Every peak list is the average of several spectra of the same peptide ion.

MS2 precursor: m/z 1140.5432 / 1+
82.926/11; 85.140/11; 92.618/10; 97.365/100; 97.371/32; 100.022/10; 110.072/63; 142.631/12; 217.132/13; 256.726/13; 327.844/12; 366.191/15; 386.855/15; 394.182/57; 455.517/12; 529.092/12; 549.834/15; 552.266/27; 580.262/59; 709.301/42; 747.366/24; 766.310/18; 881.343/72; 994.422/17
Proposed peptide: GQAHWEGDIK - 0.99
Modifications: none; Molecular formula: C50H73N15O16; Calculated monoisotopic mass: 1139.5360 Da; Explained intensity: 59%; Taxon: Escherichia coli
Fragment assignments:
m/z 110.072: H immonium
m/z 366.191: a4
m/z 394.182: b4
m/z 552.266: a5
m/z 580.262: b5
m/z 709.301: b6
m/z 747.366: y6
m/z 766.310: b7
m/z 881.343: b8
m/z 994.422: b9

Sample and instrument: The origin of the sample is Escherichia coli. The method of fragmentation was HCD.